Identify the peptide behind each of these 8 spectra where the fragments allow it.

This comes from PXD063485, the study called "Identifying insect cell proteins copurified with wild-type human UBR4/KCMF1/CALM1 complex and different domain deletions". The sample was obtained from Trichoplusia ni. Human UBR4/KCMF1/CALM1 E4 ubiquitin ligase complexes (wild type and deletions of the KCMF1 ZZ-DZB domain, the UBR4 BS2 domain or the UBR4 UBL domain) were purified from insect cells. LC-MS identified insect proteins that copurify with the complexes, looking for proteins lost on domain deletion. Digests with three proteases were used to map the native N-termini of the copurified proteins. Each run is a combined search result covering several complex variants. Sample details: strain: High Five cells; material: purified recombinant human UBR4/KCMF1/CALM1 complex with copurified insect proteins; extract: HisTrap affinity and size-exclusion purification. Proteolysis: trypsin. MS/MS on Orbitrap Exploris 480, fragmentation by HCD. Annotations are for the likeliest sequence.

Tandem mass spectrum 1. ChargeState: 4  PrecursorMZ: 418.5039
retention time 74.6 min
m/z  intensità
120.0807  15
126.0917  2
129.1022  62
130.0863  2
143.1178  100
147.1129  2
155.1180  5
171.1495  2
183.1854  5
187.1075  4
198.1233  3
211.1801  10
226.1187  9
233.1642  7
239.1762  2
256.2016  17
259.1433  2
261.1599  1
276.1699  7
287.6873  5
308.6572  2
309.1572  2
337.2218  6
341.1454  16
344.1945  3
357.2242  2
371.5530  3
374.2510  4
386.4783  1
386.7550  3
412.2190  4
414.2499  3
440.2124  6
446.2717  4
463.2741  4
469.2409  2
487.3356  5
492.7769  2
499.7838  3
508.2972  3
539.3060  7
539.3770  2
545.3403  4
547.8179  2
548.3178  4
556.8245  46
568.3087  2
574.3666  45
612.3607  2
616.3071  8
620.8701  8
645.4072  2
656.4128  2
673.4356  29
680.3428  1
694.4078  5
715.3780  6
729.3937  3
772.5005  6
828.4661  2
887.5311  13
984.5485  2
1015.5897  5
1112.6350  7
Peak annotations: Imm-F 120.0807, y1-H2O 129.1022, y1-NH3 130.0863, a1 143.1178, y1 147.1129, int(VS) 187.1075, int(PQ-CO) 198.1233, int(PQ) 226.1187, int(IF-CO) 233.1642, a2 256.2016, int(IF) 261.1599, int(FK) 276.1699, y5²⁺ 287.6873, y6²⁺ 337.2218, int(PQD) 341.1454, y3-NH3 357.2242, y10³⁺ 371.5530, y3 374.2510, y7²⁺ 386.7550, y11³⁺ 414.2499, int(PQDV) 440.2124, y12³⁺ 463.2741, int(KPQD) 469.2409, y4 487.3356, b8²⁺ 499.7838, y9²⁺ 508.2972, y10-H2O²⁺ 547.8179, y10²⁺ 556.8245, y5 574.3666, y11-NH3²⁺ 612.3607, y11²⁺ 620.8701, b5 656.4128, y6 673.4356, y12²⁺ 694.4078, y7 772.5005, y8 887.5311, y9 1015.5897, y10 1112.6350
Call: [Carbamidomethyl]-LIFKPQDVVSIRAK (70%) / something unlisted (30%)
Measured neutral mass: 1669.986 Da

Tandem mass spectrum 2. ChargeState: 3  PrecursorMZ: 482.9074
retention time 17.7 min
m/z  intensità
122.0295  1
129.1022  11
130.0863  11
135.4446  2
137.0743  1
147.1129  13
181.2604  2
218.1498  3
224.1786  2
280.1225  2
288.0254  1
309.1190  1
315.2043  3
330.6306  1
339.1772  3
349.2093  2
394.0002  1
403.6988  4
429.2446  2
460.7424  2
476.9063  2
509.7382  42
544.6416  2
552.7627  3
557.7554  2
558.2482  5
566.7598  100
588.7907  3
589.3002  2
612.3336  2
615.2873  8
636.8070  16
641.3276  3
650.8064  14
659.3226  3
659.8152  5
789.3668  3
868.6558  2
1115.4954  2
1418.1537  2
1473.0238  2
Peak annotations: y1-H2O 129.1022, y1-NH3 130.0863, y1 147.1129, y2 218.1498, y3 315.2043, b5²⁺ 339.1772, b6²⁺ 403.6988, y4 429.2446, precursor-H2O³⁺ 476.9063, b8²⁺ 509.7382, b9-H2O²⁺ 557.7554, b9-NH3²⁺ 558.2482, b9²⁺ 566.7598, y10²⁺ 588.7907, b10²⁺ 615.2873, y6 641.3276, b11²⁺ 650.8064, b6-NH3 789.3668, b9-NH3 1115.4954
Call: [Carbamidomethyl]-GRYSREPDNPAK (60%) / something unlisted (40%)
Measured neutral mass: 1445.700 Da

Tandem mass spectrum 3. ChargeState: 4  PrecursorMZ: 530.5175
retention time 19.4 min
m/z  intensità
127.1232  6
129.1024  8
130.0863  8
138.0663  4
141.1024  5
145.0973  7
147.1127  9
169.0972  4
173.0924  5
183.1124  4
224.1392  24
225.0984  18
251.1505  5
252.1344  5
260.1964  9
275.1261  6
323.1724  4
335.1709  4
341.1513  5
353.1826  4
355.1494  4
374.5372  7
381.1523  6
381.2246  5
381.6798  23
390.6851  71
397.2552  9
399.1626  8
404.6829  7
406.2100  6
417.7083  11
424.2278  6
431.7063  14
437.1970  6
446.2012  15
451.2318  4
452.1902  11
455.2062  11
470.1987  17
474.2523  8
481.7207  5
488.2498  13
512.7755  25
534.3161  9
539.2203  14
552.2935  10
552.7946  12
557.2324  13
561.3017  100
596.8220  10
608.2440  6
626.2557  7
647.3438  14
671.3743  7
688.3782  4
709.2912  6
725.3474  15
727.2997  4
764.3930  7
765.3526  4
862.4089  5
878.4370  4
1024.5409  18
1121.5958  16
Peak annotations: -
Call: no confident match
Measured neutral mass: 2118.041 Da

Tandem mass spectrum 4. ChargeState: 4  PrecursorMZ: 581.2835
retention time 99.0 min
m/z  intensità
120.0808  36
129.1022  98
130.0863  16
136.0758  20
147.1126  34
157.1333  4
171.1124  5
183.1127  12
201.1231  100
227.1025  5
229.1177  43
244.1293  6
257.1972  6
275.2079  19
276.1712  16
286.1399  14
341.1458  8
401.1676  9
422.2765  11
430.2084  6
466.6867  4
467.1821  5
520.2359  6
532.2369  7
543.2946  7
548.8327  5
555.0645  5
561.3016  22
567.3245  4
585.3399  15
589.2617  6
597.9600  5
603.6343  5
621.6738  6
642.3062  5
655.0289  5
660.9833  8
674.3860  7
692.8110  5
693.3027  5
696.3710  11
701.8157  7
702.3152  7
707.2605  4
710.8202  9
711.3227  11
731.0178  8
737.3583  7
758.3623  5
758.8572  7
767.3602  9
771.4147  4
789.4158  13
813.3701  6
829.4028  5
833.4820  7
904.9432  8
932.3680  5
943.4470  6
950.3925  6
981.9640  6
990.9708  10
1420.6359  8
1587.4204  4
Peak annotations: Imm-F 120.0808, y1-H2O 129.1022, y1-NH3 130.0863, Imm-Y 136.0758, y1 147.1126, int(LG) 171.1124, a2 201.1231, b2 229.1177, y2-H2O 257.1972, y2 275.2079, int(FK) 276.1712, int(DLG) 286.1399, int(DLGD) 401.1676, y3 422.2765, y4 585.3399, y14³⁺ 603.6343, y16³⁺ 660.9833, y5-H2O 696.3710, y11-H2O²⁺ 701.8157, y11-NH3²⁺ 702.3152, int(PE[Cation:Al]NLND) 707.2605, y11²⁺ 710.8202, y11²⁺ 13C 711.3227, y12-H2O²⁺ 758.3623, y12-NH3²⁺ 758.8572, y12²⁺ 767.3602, b7 789.4158, y6 829.4028, y14²⁺ 904.9432, y7 943.4470, y16-H2O²⁺ 981.9640, y16²⁺ 990.9708, y11 1420.6359
Call: IDLGDFKLPENLNDEYFKK + an aluminium ion in place of three protons (+23.958 Da) (site open) (90%)
Protein's organism: Trichoplusia ni; Measured neutral mass: 2321.105 Da

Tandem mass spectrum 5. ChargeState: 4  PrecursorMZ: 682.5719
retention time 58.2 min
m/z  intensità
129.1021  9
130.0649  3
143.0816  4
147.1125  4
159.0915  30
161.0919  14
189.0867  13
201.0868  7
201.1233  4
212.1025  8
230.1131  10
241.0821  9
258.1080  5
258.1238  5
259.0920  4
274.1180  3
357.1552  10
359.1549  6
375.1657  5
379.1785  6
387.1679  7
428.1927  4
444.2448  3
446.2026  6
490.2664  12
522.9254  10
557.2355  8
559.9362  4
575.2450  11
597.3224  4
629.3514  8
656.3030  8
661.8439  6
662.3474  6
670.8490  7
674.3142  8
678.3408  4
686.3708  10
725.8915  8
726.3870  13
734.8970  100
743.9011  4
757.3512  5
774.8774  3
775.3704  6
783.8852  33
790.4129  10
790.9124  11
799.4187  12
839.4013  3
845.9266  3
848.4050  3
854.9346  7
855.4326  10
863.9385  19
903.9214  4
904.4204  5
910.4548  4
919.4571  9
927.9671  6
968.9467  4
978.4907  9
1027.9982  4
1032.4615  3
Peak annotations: y1-H2O 129.1021, y1 147.1125, Imm-W 159.0915, a2 161.0919, b2 189.0867, int(AE) 201.0868, int(VT) 201.1233, int(PN) 212.1025, int(TQ) 230.1131, int(EE-H2O) 241.0821, int(QE) 258.1080, int(WA) 258.1238, int(EE) 259.0920, int(SW) 274.1180, b3-H2O 357.1552, int(TQE) 359.1549, b3 375.1657, int(WAE) 387.1679, b4-H2O 428.1927, y4-H3PO4 444.2448, b4 446.2026, y13³⁺ 522.9254, b5-H2O 557.2355, b5 575.2450, y11-H3PO4²⁺ 629.3514, b6-H2O 656.3030, b6 674.3142, y11²⁺ 678.3408, y12-H3PO4²⁺ 686.3708, y13-H3PO4²⁺ 734.8970, b7-H2O 757.3512, y13-H2O²⁺ 774.8774, y13²⁺ 783.8852, y14-H3PO4²⁺ 799.4187, y14-H2O²⁺ 839.4013, y14²⁺ 848.4050, y15-H3PO4²⁺ 863.9385, y15-H2O²⁺ 903.9214, y15-NH3²⁺ 904.4204, y16-H3PO4²⁺ 927.9671, y17-H3PO4²⁺ 978.4907, b9 1032.4615
Call: TSWAEVTQEEPNSSNQRKLS[Phospho]VEK (45%) / TSWAEVTQEEPNS[Phospho]SNQRKLSVEK (30%) / TSWAEVTQEEPNSS[Phospho]NQRKLSVEK (15%)
Protein's organism: Trichoplusia ni; Measured neutral mass: 2726.258 Da

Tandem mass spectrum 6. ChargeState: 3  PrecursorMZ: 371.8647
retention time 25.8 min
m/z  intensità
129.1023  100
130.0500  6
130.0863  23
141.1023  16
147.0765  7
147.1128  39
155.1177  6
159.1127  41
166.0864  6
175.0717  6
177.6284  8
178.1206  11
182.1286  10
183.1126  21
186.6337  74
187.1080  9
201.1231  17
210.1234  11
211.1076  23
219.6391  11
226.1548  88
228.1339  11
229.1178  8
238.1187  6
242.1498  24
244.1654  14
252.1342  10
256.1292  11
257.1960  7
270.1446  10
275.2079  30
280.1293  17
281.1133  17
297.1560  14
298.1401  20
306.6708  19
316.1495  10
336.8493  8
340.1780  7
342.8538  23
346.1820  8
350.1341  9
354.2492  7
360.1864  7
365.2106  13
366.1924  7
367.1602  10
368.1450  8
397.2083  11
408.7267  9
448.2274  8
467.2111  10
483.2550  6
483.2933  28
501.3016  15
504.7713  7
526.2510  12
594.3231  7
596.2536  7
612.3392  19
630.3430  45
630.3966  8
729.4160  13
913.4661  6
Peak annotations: y1-H2O 129.1023, y1-NH3 130.0863, int(SS-CO) 147.0765, y1 147.1128, int(SV-CO) 159.1127, int(SS) 175.0717, y3-NH3²⁺ 178.1206, a2 183.1126, y3²⁺ 186.6337, int(SV) 187.1080, int(LS) 201.1231, b2 211.1076, int(PK) 226.1548, int(VE) 229.1178, y4-H2O²⁺ 242.1498, y2-H2O 257.1960, a3 270.1446, y2 275.2079, b3-H2O 280.1293, b3-NH3 281.1133, b3 298.1401, y5-H2O²⁺ 306.6708, int(SVE) 316.1495, y3-H2O 354.2492, y6²⁺ 365.2106, precursor-NH3³⁺ 366.1924, b4-H2O 367.1602, b4-NH3 368.1450, y7²⁺ 408.7267, b5-NH3 467.2111, y4-H2O 483.2933, y4 501.3016, b6-NH3 596.2536, y5-H2O 612.3392, y5 630.3430, y6 729.4160
Call: N[Ammonia-loss]LSSVEEPKK (70%) / something unlisted (30%)
Measured neutral mass: 1112.572 Da

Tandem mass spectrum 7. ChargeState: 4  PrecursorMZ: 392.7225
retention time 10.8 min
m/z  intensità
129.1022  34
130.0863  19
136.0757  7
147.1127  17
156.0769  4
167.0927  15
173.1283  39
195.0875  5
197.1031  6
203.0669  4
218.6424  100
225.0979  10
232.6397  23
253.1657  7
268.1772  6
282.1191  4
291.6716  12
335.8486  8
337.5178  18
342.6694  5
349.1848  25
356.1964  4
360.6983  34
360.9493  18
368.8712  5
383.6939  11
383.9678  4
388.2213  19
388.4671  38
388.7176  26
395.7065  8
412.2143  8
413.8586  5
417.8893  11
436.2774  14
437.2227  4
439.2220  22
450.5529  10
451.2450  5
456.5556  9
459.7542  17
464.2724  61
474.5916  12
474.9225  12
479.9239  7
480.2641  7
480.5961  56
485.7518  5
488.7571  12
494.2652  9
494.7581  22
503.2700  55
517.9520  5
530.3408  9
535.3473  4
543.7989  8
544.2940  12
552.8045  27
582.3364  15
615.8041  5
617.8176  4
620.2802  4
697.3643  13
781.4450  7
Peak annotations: y1-H2O 129.1022, y1-NH3 130.0863, y1 147.1127, b4²⁺ 232.6397, b2-NH3 253.1657, int(SHG) 282.1191, y9³⁺ 335.8486, y10³⁺ 368.8712, precursor-H2O⁴⁺ 388.2213, precursor-NH3⁴⁺ 388.4671, precursor-NH3⁴⁺ 13C 388.7176, b11³⁺ 417.8893, a4 436.2774, y8-NH3²⁺ 451.2450, y8²⁺ 459.7542, b4 464.2724, b13³⁺ 474.5916, b13³⁺ 13C 474.9225, y9-H2O²⁺ 494.2652, y9-NH3²⁺ 494.7581, y9²⁺ 503.2700, y5 530.3408, y10-H2O²⁺ 543.7989, y10-NH3²⁺ 544.2940, y10²⁺ 552.8045, b11-NH3²⁺ 617.8176, y7 781.4450
Call: LRGHVSHGH[Carbamidomethyl]GRIGK (60%) / LRGHVSH[Carbamidomethyl]GHGRIGK (10%) / something unlisted (30%)
Measured neutral mass: 1566.861 Da

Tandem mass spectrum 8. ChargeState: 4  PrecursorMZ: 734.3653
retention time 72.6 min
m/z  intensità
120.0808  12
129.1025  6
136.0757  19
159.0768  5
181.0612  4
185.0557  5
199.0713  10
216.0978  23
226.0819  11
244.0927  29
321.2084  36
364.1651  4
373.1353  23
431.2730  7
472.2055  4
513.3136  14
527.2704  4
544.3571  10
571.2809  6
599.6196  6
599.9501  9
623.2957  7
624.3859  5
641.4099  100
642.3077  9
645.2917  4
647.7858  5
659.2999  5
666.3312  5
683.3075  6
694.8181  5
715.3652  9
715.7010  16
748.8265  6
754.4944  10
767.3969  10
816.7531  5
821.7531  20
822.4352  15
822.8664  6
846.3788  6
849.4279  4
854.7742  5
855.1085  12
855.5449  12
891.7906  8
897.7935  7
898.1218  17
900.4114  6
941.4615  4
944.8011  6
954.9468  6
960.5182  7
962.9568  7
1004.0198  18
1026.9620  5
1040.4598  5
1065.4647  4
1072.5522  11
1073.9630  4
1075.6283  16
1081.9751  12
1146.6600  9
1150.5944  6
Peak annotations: y1-H2O 129.1025, Imm-Y 136.0757, a2 216.0978, b2-H2O 226.0819, b2 244.0927, y5²⁺ 321.2084, b3 373.1353, y3 431.2730, b4 472.2055, y4 544.3571, y5-NH3 624.3859, y5 641.4099, y18³⁺ 715.3652, y18³⁺ 13C 715.7010, y6 754.4944, y20³⁺ 767.3969, y21³⁺ 821.7531, y22³⁺ 854.7742, y22³⁺ 13C 855.1085, y7 855.5449, y23³⁺ 897.7935, y23³⁺ 13C 898.1218, y17²⁺ 1004.0198, b18²⁺ 1040.4598, y18²⁺ 1072.5522, y9 1075.6283, b19-H2O²⁺ 1081.9751, y10 1146.6600, y20²⁺ 1150.5944
Call: NEEVYGVHSTYDH[Carbamidomethyl]SLAGYTLPLQRK (60%) / NEEVYGVHSTYD[Carbamidomethyl]HSLAGYTLPLQRK (10%) / something unlisted (30%)
Measured neutral mass: 2933.432 Da